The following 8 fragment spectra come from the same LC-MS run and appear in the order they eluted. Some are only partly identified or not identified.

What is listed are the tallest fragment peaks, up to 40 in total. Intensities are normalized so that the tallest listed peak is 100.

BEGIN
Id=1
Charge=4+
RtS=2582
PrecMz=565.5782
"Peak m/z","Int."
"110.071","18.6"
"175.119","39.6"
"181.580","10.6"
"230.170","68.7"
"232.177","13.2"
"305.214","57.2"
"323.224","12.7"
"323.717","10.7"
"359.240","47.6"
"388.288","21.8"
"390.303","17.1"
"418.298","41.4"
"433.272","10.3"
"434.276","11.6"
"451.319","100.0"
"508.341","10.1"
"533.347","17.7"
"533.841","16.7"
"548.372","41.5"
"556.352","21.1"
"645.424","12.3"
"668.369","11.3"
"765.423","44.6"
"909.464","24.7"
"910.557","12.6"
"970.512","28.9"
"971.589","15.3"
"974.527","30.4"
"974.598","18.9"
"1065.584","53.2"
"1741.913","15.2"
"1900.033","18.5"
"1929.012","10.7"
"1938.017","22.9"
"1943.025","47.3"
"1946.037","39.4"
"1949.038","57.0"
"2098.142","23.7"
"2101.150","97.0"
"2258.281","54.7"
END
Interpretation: (tmtpro)-K(tmtpro)TPEEGSRPPPDLAR isolated at M+1 60%
Assigned peaks:
  175.119 y1
  359.240 y3
  668.369 y6
  765.423 y7
  1065.584 y10
  1900.033 b12
  2258.281 prec
  305.214 intact tag

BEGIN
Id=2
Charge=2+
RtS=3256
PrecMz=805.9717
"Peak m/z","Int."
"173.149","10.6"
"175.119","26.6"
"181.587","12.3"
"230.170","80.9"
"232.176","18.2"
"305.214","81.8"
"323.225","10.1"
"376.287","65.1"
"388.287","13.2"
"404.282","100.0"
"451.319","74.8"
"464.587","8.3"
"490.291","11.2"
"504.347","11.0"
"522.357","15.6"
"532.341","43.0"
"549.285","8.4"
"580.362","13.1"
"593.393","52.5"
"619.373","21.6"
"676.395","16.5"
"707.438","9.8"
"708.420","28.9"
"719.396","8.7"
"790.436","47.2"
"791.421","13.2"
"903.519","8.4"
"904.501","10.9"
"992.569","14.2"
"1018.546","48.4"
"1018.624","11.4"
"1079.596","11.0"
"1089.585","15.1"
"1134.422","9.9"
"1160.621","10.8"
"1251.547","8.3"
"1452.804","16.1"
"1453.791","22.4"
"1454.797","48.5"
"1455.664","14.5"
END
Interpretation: (tmtpro)-VQSGNIN(deam)AAK(tmtpro) 98%
Elemental formula: C57[13C]14H121N15[15N]4O22
Precursor error: +0.2 ppm
Backbone bonds with an ion: 9 of 9
Assigned peaks:
  451.319 y1
  522.357 y2
  593.393 y3
  708.420 y4
  992.569 y7
  1079.596 y8
  404.282 b1
  532.341 b2
  619.373 b3
  676.395 b4
  790.436 b5
  903.519 b6
  1018.546 b7
  1089.585 b8
  1160.621 b9
  376.287 a1
  504.347 a2
  305.214 intact tag

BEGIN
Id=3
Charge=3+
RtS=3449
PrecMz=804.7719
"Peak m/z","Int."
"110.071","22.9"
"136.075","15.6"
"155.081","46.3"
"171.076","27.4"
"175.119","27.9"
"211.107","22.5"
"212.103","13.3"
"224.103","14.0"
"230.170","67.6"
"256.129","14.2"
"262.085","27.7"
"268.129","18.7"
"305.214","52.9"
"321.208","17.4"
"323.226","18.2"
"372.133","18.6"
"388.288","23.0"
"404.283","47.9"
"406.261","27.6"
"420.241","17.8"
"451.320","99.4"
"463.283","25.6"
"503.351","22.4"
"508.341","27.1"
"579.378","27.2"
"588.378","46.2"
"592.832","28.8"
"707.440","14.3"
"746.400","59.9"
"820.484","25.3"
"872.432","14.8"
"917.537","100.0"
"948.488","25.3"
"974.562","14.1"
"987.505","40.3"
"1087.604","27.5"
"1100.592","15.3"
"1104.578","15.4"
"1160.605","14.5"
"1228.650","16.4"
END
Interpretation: (tmtpro)-TGP(ox)P(ox)GPSGIAGPP(ox)GPP(ox)GAAGK(tmtpro) 70%
Assigned peaks:
  451.320 y1
  508.341 y2
  579.378 y3
  707.440 y5
  820.484 y6
  917.537 y7
  974.562 y8
  1087.604 y9
  592.832 y10^2
  406.261 b1
  463.283 b2
  746.400 b5
  987.505 b8
  1100.592 b9
  1228.650 b11
  155.081 int GP
  171.076 int GP(ox)
  211.107 int PP(ox)
  268.129 int P(ox)GP
  305.214 intact tag

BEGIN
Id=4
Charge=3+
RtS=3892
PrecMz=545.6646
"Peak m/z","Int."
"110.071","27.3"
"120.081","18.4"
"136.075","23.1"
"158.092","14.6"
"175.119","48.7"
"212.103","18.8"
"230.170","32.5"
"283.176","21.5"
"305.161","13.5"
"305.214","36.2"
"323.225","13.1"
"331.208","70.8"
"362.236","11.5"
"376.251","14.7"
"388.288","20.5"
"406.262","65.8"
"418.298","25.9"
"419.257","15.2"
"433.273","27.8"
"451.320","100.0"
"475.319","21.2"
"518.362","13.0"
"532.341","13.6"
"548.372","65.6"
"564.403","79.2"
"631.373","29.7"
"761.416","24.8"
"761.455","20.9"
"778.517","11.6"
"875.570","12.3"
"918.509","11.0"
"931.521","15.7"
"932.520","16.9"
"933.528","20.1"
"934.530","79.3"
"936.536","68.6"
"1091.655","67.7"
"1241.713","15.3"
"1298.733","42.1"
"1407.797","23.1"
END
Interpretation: (tmtpro)-TPQEPGGVLK(tmtpro) isolated at M+1 60%
Assigned peaks:
  451.320 y1
  564.403 y2
  406.262 b1
  631.373 b3
  475.319 a2
  212.103 int PGG
  305.214 intact tag

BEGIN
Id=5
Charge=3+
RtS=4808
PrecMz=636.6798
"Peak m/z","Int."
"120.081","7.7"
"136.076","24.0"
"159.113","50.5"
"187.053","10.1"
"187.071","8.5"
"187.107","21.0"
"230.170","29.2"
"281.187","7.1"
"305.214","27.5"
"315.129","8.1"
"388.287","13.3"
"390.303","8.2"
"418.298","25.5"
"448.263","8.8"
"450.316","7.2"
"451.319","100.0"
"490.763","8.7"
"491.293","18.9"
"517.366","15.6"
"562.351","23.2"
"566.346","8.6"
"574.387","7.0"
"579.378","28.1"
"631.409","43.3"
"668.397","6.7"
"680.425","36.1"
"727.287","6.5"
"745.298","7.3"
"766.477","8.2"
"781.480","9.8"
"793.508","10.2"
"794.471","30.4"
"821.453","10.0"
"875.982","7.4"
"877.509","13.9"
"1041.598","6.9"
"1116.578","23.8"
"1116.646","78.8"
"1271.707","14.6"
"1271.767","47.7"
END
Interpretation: SVEDAQDVSLALTQK(tmtpro) 90%
Elemental formula: C75[13C]7H139N19[15N]2O30
Precursor error: +0.2 ppm
Backbone bonds with an ion: 6 of 14
Assigned peaks:
  451.319 y1
  579.378 y2
  680.425 y3
  793.508 y4
  187.107 b2
  745.298 b7
  562.351 y2-NH3
  727.287 b7-H2O
  159.113 a2
  315.129 int DAQ
  305.214 intact tag

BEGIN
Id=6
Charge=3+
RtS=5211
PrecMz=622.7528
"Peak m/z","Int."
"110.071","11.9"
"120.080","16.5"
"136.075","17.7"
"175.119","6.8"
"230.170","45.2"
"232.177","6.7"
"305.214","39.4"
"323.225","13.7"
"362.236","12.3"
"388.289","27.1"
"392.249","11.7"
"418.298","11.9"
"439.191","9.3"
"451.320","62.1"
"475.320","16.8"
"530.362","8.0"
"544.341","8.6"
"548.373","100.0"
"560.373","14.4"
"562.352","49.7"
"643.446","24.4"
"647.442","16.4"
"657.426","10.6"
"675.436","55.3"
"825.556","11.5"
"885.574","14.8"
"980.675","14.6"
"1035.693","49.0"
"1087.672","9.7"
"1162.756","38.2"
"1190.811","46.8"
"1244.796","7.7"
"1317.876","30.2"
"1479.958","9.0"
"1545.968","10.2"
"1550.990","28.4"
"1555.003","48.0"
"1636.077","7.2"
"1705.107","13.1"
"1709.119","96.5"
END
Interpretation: (tmtpro)-GLSLPIK(tmtpro)PK(tmtpro) isolated at M+1 99%
Elemental formula: C69[13C]21H156N14[15N]6O20
Backbone bonds with an ion: 7 of 8
Assigned peaks:
  451.320 y1
  548.373 y2
  980.675 y3
  1190.811 y5
  362.236 b1
  475.320 b2
  562.352 b3
  675.436 b4
  885.574 b6
  1317.876 b7
  530.362 y2-H2O
  544.341 b3-H2O
  657.426 b4-H2O
  647.442 a4
  643.446 int PIK(tmtpro)
  305.214 intact tag

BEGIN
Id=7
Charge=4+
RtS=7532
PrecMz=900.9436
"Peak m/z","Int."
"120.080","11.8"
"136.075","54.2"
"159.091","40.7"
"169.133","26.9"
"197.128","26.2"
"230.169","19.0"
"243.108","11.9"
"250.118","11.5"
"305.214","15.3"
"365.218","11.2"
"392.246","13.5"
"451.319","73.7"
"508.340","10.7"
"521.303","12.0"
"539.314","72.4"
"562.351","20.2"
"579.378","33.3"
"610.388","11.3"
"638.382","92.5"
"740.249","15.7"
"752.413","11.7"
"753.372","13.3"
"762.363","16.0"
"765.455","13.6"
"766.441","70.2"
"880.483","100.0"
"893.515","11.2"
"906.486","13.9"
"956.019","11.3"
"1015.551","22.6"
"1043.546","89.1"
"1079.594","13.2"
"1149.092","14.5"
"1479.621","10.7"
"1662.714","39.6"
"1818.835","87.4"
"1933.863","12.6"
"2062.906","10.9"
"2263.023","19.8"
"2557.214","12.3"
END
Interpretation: (tmtpro)-SFVQNYPVVSIEDPFDQDDWGAWQK(tmtpro) and a sodium ion in place of a proton (+21.982 Da), position not fixed by the fragments 90%
Assigned peaks:
  451.319 y1
  579.378 y2
  765.455 y3
  893.515 y5
  1079.594 y6
  1818.835 y12
  1933.863 y13
  2062.906 y14
  2263.023 y16
  392.246 b1
  539.314 b2
  638.382 b3
  766.441 b4
  880.483 b5
  1043.546 b6
  562.351 y2-NH3
  521.303 b2-H2O
  610.388 a3
  1015.551 a6
  169.133 int PV-CO
  197.128 int PV
  243.108 int QN
  740.249 int PFDQD(na)D
  120.080 immonium F
  136.075 immonium Y
  159.091 immonium W
  305.214 intact tag

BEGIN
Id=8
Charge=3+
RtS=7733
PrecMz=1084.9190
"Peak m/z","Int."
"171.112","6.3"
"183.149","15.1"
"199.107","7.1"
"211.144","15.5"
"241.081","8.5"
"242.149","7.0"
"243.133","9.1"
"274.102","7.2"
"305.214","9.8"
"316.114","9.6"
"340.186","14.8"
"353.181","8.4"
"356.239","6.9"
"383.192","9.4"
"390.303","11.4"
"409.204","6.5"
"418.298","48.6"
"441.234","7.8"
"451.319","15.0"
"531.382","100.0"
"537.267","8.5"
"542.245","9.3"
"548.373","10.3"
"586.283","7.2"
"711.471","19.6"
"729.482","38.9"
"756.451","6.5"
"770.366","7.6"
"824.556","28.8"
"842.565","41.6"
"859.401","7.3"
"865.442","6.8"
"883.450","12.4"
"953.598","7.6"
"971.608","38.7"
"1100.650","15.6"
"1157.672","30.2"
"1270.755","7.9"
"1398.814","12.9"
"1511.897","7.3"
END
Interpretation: (tmtpro)-IIPTLEEGLQLPSPTATSQLPLESDAVE 90%
Elemental formula: C138[13C]7H239N31[15N]2O50
Precursor error: +0.1 ppm
Backbone bonds with an ion: 11 of 27
Assigned peaks:
  859.401 y8
  418.298 b1
  531.382 b2
  729.482 b4
  842.565 b5
  971.608 b6
  1100.650 b7
  1157.672 b8
  1270.755 b9
  1398.814 b10
  1511.897 b11
  711.471 b4-H2O
  824.556 b5-H2O
  953.598 b6-H2O
  390.303 a1
  171.112 int GL
  183.149 int IP-CO
  199.107 int PT
  211.144 int IP
  242.149 int LQ
  243.133 int LE
  274.102 int SDA
  316.114 int EEG
  340.186 int PLE
  383.192 int PSPT
  441.234 int PTLE
  542.245 int PLESD
  586.283 int PTATSQ
  305.214 intact tag

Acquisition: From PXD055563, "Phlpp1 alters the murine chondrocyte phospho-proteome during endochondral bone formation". Derived from Mus musculus. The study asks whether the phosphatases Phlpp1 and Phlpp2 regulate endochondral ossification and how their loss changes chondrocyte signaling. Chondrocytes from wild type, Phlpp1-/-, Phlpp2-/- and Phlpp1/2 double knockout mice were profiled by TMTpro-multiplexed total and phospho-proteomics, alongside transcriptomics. The digesting enzyme was trypsin. Instrument of acquisition: Orbitrap Fusion Lumos.